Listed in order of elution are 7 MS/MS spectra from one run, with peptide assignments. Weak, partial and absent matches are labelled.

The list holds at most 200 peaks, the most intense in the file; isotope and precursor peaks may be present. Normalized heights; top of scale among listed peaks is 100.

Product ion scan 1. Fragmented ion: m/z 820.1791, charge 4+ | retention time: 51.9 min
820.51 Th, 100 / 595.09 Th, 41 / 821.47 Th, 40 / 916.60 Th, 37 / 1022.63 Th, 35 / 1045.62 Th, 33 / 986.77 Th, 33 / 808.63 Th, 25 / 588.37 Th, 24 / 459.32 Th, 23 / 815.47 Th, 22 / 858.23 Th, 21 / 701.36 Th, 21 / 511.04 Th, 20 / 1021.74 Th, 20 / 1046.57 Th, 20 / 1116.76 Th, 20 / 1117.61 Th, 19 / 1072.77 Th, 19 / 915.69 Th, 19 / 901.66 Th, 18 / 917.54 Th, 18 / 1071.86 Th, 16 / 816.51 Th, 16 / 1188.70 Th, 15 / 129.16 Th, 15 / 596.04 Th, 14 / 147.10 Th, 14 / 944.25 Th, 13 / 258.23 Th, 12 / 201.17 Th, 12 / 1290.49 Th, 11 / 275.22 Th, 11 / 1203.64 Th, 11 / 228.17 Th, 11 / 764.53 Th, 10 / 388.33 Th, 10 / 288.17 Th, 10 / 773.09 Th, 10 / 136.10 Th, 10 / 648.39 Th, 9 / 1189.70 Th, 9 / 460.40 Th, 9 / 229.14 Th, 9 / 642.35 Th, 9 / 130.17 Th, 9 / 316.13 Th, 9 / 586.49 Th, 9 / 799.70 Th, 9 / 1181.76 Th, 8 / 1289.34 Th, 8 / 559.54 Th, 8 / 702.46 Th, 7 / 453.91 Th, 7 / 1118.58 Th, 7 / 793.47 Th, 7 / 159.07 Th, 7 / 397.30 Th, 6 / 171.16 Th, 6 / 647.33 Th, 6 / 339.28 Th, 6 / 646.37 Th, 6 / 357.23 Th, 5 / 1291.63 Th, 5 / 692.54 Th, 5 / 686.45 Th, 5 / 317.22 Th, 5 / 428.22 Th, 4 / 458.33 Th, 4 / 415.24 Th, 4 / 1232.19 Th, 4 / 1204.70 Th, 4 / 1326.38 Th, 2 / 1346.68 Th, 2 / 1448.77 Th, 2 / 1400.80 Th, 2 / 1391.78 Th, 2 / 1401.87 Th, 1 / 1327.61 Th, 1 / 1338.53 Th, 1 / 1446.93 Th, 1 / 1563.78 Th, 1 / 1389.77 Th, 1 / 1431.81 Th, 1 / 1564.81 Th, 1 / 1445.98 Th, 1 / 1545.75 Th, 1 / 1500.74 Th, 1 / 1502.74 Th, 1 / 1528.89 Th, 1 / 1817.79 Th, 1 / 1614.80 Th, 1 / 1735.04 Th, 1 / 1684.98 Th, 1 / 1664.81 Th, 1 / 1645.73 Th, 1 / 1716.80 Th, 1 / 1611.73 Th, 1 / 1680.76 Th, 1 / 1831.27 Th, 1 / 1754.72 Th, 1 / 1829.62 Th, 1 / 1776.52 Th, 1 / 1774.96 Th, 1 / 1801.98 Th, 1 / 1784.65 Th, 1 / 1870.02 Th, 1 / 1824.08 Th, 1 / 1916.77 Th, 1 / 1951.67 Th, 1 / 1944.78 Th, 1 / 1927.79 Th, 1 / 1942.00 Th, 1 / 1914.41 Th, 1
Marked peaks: y1 (147.10); y2 (275.22); y3 (388.33); y4 (459.32); y5 (588.37); y6 (701.36); y7 (815.47); y8 (916.60); y9 (1045.62); y10 (1116.76); y11 (1203.64); y13 (1391.78); y14 (1448.77); y15 (1563.78); b4++ (228.17); b7 (793.47); b7++ (397.30); b8++ (453.91); b9++ (511.04); b10++ (559.54); b11 (1188.70); b11++ (595.09); b13 (1400.80); b15++ (773.09); b16++ (808.63); b17++ (858.23); b18++ (915.69); b19++ (944.25); b24++ (1181.76); b25++ (1232.19); b26++ (1289.34); b29++ (1445.98); y2-NH3 (258.23); y14-NH3 (1431.81); y15-H2O (1545.75); b6-NH3 (648.39); b16-H2O++ (799.70); y1-H2O or b2++ (129.16); b22-H2O++ or y22-NH3++ (1072.77); y4 M+1 (460.40); y6 M+1 (702.46); y8 M+1 (917.54); y9 M+1 (1046.57); b11 M+1 (1189.70); y11 M+1 (1204.70); b13 M+1 (1401.87); y15 M+1 (1564.81)
Candidates, best first:
  KKPTPIQLNPAPDGSAVN(deam)GTSSAETNLEALQK | tentative
  KKPTPIQLN(deam)PAPDGSAVNGTSSAETNLEALQK | speculative
  KKPTPIQLNPAPDGSAVNGTSSAETN(deam)LEALQK | speculative

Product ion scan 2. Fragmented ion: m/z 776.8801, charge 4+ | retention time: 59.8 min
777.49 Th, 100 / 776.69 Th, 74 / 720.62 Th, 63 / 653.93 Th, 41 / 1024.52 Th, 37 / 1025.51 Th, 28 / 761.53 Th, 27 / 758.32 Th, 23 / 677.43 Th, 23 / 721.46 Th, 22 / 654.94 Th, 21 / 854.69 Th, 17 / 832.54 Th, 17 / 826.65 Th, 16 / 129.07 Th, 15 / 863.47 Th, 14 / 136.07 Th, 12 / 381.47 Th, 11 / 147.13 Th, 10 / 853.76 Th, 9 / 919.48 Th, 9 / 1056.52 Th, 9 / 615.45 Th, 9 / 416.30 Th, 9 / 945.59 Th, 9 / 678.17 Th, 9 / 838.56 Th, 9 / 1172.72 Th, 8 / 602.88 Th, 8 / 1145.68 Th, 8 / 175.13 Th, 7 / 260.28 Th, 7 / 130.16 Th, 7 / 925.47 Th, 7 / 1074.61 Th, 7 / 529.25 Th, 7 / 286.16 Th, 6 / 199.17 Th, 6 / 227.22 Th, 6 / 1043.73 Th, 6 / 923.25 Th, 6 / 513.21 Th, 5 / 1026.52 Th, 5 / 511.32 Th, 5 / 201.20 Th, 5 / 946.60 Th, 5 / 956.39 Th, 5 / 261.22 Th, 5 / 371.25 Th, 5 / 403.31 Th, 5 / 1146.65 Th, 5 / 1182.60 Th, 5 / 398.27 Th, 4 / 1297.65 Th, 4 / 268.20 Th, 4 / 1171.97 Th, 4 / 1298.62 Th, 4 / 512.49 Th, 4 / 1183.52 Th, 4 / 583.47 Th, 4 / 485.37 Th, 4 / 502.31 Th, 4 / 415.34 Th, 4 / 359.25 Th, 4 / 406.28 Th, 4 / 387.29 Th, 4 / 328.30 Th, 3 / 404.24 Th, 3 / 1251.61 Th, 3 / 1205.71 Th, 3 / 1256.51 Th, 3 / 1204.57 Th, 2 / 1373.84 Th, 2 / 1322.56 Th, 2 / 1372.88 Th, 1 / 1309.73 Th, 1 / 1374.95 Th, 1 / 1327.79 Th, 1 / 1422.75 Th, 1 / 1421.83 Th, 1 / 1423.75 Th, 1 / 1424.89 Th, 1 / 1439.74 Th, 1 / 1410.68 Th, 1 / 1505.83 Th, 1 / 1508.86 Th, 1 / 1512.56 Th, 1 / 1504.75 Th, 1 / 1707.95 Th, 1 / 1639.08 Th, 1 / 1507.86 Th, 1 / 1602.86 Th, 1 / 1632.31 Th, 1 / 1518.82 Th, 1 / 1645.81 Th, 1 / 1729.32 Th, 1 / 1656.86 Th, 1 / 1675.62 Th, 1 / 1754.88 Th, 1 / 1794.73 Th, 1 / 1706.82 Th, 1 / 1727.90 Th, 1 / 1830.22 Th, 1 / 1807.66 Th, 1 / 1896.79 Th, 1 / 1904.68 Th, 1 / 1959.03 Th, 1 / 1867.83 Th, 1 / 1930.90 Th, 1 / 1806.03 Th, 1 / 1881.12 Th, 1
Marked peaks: y1 (147.13); y2 (260.28); y3 (359.25); y7 (761.53); y7++ (381.47); y8 (832.54); y9 (945.59); y10 (1074.61); y11 (1145.68); y19++ (1024.52); b7 (919.48); b8 (1056.52); b14 (1706.82); b14++ (853.76); b15+++ (615.45); b16+++ (653.93); b18+++ (720.62); b19+++ (758.32); b20++ (1171.97); y1-H2O (129.07); b2-H2O (286.16); b3-H2O++ (201.20); Y immonium (136.07); y9 M+1 (946.60); y11 M+1 (1146.65)
Candidates, best first:
  FRDEELEHHDIGLDHDAELAPAYAVLK as its M+1 isotope | speculative
  FR(cit)DEELEHHDIGLDHDAELAPAYAVLK | speculative

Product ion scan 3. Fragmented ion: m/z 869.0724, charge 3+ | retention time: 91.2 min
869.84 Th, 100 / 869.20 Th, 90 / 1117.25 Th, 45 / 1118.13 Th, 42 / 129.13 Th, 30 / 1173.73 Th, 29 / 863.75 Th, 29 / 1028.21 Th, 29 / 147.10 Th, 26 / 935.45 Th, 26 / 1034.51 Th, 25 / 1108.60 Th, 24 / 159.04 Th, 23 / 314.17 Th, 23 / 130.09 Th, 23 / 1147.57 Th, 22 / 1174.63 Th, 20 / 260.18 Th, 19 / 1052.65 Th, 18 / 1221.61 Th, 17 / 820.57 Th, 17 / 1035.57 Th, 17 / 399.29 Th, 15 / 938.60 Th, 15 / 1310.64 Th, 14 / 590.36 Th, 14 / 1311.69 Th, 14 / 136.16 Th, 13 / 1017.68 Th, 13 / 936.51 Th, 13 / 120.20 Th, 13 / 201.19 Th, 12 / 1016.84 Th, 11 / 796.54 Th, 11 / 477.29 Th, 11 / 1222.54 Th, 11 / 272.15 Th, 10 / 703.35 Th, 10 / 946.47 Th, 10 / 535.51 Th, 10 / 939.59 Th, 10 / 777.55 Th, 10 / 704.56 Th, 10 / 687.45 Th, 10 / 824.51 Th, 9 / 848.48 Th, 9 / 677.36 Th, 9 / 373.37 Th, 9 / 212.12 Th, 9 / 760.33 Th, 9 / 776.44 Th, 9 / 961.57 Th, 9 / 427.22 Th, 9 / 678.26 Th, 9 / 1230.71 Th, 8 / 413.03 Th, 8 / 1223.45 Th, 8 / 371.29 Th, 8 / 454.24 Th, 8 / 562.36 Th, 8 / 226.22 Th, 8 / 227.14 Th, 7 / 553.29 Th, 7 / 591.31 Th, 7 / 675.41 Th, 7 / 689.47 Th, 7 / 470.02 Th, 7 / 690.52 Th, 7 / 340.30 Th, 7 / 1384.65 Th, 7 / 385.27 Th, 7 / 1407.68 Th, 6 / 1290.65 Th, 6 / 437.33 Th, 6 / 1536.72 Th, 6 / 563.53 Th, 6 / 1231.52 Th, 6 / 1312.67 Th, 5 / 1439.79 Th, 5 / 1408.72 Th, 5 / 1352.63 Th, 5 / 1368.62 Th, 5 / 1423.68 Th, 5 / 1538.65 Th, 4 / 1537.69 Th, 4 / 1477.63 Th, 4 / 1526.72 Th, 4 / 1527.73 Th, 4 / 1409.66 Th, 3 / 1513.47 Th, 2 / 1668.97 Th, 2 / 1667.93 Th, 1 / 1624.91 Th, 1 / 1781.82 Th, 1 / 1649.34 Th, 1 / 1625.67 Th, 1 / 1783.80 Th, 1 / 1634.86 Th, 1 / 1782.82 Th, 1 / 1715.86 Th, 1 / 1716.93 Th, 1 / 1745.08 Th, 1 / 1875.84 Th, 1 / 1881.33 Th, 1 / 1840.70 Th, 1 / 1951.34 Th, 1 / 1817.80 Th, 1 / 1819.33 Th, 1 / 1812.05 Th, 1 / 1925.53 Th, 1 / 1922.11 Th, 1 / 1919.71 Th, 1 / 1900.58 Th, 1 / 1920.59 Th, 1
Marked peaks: y1 (147.10); y2 (260.18); y3 (373.37); y6 (687.45); y7 (824.51); y7++ (413.03); y8 (938.60); y8++ (470.02); y12 (1513.47); y16++ (961.57); b2 (201.19); b14 (1667.93); b15 (1781.82); b17++ (1016.84); b18++ (1052.65); b19++ (1117.25); b20++ (1173.73); b21+++ (820.57); y1-H2O (129.13); b5-H2O (553.29); a3 (272.15); F immonium (120.20); W immonium (159.04); y8 M+1 (939.59); b15 M+1 (1782.82)
Candidates, best first:
  CD[-18.0106]VDRLAFSCIWEM[+15.9949]NHNAEILK | speculative
  CDVDRLAFSCIWE[-18.0106]M[+15.9949]NHNAEILK | speculative

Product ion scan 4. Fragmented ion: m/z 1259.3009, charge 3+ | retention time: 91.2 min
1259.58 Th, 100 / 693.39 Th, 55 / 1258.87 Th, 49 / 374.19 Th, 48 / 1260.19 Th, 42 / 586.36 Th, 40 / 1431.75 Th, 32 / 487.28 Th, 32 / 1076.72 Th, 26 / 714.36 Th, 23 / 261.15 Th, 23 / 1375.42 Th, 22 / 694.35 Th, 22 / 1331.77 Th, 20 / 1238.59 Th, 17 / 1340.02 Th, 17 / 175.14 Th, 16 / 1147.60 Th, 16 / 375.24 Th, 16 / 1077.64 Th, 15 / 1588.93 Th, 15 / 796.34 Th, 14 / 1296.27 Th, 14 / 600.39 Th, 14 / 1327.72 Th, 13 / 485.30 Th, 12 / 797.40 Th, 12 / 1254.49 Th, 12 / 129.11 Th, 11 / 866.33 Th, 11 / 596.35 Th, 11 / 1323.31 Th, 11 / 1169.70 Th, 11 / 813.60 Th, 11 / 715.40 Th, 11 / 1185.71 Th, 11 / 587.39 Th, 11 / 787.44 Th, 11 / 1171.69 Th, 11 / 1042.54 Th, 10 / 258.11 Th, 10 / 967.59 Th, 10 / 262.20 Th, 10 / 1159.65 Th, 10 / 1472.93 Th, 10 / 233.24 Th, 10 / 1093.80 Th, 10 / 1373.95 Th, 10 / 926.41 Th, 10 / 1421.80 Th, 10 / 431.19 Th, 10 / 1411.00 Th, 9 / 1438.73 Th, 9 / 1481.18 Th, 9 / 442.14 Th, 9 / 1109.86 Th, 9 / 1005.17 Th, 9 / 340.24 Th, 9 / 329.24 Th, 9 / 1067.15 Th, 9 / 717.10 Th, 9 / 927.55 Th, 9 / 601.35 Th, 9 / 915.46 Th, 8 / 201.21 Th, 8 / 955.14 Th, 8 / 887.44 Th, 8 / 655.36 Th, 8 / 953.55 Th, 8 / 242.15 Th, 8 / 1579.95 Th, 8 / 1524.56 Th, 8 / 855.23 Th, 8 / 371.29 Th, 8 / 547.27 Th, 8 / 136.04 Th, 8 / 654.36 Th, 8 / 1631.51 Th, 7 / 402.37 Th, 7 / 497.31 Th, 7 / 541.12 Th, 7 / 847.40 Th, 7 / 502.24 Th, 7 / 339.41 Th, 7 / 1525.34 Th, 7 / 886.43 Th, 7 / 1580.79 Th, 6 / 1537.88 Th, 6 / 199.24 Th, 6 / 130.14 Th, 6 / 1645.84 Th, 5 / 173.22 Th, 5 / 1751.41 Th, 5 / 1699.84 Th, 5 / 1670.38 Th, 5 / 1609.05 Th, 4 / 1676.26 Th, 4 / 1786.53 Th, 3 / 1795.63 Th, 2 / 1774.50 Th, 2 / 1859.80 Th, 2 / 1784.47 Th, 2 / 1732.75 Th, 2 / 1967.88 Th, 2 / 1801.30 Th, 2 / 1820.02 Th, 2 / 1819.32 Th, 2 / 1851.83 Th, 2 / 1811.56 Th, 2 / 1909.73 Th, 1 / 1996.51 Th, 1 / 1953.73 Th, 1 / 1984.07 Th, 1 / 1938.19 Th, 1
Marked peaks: y1 (175.14); y3 (402.37); y5 (596.35); y6 (693.39); y10 (1076.72); y11 (1147.60); y23++ (1159.65); y26++ (1296.27); y27++ (1340.02); y28++ (1375.42); y29++ (1431.75); y30++ (1481.18); y31++ (1524.56); y32++ (1588.93); b2 (261.15); b3 (374.19); b4 (487.28); b5 (600.39); b11 (1185.71); b36++ (1801.30); a2 (233.24); b3 M+1 (375.24); y6 M+1 (694.35); y10 M+1 (1077.64)
Candidates, best first:
  IFLLIQSVLASSADADHSPSSQ(deam)GSSEAPASQPPPQVR | fair

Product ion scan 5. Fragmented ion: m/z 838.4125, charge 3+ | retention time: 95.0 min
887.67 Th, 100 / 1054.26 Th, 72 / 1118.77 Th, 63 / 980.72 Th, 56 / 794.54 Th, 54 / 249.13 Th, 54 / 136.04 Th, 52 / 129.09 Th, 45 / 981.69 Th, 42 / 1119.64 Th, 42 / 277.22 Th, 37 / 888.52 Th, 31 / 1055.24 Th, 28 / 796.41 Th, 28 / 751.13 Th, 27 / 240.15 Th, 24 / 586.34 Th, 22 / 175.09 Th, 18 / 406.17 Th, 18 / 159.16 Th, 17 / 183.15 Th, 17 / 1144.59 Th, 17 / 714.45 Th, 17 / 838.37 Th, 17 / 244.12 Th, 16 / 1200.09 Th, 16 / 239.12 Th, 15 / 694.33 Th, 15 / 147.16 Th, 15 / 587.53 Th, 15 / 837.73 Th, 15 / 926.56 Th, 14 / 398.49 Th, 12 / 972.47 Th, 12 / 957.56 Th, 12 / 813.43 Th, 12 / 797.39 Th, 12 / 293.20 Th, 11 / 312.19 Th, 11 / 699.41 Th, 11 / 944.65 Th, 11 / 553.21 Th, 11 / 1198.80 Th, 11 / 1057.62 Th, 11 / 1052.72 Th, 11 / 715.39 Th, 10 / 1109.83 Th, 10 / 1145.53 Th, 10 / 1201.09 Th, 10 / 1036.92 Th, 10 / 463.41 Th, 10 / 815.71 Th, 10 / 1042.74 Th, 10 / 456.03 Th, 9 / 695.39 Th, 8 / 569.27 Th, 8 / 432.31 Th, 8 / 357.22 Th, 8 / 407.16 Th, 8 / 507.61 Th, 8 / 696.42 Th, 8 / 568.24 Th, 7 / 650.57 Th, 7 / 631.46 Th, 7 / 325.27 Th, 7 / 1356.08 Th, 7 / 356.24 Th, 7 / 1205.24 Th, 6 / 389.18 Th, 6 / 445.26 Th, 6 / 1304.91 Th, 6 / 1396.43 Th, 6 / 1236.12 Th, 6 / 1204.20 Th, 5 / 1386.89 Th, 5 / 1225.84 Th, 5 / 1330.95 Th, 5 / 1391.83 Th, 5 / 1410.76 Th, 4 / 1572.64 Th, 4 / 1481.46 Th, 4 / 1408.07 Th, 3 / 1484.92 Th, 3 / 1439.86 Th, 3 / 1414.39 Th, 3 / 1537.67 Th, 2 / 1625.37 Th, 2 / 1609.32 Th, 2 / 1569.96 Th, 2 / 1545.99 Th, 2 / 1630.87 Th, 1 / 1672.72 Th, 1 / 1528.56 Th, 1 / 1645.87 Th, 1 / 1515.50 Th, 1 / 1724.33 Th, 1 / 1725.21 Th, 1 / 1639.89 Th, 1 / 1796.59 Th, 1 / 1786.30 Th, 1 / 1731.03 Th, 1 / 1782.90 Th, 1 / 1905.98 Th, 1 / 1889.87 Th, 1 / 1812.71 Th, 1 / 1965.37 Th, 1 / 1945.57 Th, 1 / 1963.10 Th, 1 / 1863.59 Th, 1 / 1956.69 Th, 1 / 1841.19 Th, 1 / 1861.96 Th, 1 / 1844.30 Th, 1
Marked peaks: y1 (175.09); y8 (944.65); y10 (1144.59); y12++ (694.33); y13++ (751.13); y14++ (794.54); y15++ (887.67); y16++ (980.72); y17++ (1054.26); y18++ (1118.77); y19++ (1200.09); b2 (277.22); b3 (406.17); b4 (553.21); y8-H2O (926.56); a2 (249.13); y12+++ or b6++ (463.41); Y immonium (136.04); W immonium (159.16); y10 M+1 (1145.53)
Candidates, best first:
  LYEFWWSLSRPCPNSSVWVR as its M+1 isotope | good

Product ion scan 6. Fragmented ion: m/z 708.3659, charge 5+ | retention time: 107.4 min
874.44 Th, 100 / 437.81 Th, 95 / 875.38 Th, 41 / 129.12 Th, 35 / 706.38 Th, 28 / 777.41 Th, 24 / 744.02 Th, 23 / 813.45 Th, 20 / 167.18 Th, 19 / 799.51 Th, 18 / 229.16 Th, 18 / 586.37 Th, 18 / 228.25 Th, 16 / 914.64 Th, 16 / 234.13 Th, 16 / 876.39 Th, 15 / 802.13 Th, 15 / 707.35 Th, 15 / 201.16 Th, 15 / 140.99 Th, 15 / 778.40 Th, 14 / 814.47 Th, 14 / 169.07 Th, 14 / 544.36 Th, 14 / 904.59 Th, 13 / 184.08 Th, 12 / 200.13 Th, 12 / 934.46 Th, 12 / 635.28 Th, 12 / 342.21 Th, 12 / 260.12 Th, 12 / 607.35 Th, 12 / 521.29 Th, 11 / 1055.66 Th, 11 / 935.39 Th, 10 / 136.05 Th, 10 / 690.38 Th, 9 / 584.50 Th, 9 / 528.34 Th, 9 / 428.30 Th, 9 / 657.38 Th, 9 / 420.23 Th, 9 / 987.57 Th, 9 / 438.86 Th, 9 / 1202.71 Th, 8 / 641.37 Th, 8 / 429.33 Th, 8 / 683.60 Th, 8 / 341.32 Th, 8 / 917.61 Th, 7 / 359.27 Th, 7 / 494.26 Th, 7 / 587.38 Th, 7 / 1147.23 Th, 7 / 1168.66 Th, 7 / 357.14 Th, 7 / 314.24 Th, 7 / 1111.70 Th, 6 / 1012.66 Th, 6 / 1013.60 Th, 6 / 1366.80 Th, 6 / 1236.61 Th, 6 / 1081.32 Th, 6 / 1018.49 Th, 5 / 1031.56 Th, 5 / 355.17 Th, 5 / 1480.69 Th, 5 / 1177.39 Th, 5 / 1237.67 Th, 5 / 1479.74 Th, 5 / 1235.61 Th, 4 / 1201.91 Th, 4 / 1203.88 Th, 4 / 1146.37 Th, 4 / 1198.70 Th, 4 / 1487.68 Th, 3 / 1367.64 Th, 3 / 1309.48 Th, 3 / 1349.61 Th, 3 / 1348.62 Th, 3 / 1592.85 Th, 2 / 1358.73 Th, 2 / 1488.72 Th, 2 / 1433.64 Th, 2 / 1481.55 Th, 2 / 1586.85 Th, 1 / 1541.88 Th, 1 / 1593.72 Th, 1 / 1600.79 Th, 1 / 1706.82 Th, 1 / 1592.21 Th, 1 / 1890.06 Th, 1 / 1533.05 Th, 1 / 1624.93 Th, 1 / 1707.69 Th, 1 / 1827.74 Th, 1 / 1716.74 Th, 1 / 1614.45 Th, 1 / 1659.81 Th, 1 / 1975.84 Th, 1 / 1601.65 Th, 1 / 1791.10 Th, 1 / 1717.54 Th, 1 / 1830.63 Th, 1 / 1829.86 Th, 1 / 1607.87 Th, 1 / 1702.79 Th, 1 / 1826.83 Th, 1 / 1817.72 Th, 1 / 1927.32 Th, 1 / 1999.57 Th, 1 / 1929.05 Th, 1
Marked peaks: y2 (234.13); y4 (420.23); y5 (521.29); y6 (635.28); y8 (777.41); y9 (874.44); y9++ (437.81); y10 (987.57); y10++ (494.26); y13++ (683.60); y14 (1480.69); y17++ (904.59); y18+++ (641.37); y29+++ (1055.66); b10 (1201.91); b21+++ (813.45); y1-H2O (129.12); y13-NH3 (1348.62); b3-H2O (357.14); b13-NH3 (1487.68); b16-H2O++ (914.64); y8 M+1 (778.40); y9 M+1 (875.38); y14 M+1 (1481.55); b13-NH3 M+1 (1488.72)
Candidates, best first:
  QM[+15.9949]VETELKLICCD[-18.0106]ILDVLDKHLIPAANTGESK | speculative

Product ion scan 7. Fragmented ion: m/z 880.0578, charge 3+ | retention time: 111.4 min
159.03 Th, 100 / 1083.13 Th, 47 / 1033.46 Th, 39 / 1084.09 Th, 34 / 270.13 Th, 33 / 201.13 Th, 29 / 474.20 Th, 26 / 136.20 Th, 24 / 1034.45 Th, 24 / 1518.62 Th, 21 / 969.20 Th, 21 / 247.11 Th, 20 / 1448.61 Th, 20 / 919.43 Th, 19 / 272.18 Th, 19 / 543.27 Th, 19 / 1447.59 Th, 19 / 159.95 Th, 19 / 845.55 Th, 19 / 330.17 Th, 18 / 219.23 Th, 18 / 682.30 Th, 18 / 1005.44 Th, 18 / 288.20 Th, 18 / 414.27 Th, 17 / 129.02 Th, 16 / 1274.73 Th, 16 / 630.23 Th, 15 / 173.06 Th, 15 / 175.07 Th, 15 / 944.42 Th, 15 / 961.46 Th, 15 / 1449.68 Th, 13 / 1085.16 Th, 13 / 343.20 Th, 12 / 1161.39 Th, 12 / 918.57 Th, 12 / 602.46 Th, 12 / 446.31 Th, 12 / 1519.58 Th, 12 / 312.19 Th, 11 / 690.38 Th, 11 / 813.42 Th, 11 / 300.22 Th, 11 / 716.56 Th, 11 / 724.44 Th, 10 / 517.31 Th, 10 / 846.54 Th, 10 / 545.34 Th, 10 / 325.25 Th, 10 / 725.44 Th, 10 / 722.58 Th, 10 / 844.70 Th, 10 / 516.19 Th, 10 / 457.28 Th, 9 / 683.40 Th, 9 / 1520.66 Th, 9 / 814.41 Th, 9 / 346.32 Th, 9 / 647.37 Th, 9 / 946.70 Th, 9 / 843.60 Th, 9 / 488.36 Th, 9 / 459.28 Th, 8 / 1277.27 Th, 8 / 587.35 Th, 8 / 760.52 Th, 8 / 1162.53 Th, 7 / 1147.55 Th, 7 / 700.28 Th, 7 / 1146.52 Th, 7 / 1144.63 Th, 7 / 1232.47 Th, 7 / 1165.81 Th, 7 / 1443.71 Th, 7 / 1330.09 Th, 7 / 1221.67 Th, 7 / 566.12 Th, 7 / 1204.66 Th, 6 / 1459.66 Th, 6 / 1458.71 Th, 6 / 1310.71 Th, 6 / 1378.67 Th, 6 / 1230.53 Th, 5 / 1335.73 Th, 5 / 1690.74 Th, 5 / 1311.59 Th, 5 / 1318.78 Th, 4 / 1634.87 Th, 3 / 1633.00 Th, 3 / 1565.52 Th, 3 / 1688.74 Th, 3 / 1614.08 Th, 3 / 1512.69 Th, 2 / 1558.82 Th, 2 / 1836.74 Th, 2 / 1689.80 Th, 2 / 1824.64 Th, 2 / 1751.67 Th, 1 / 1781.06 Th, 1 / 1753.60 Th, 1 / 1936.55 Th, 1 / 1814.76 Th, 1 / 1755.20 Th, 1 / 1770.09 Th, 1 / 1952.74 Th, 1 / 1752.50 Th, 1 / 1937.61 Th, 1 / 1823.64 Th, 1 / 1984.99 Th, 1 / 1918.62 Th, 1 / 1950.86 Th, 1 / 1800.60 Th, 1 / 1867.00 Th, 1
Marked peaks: y2 (272.18); y3 (343.20); y4 (414.27); y5 (545.34); y6 (682.30); y7 (813.42); y8 (944.42); y16 (1690.74); y17++ (919.43); y20++ (1083.13); y20+++ (722.58); b3 (288.20); b4 (474.20); b9 (1005.44); y3-H2O (325.25); b3-H2O (270.13); b6-H2O (700.28); b14-H2O (1448.61); a5 (543.27); y1 or b2 (175.07); W immonium (159.03); y6 M+1 (683.40)
Candidates, best first:
  SSLWPM[+15.9949]T[-18.0106]FGLACCAVEMMHMAAPR | tentative

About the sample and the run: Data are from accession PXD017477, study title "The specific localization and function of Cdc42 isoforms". Species of origin: Homo sapiens. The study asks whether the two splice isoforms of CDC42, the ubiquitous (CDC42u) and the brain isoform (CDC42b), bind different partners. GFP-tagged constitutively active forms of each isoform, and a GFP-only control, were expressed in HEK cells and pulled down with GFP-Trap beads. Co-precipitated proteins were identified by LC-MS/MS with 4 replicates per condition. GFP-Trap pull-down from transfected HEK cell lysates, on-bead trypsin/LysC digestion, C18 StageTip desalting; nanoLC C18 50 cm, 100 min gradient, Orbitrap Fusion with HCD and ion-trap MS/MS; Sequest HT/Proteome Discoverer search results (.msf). The sample: strain: HEK; material: cell lysate; extract: GFP-Trap immunoprecipitation, on-bead trypsin/LysC digest; time: 2 days after transfection. The protein sample was treated with trypsin for digestion. Spectra from Orbitrap Fusion, fragmentation method HCD. Expect fragment mass errors of up to 0.5 m/z.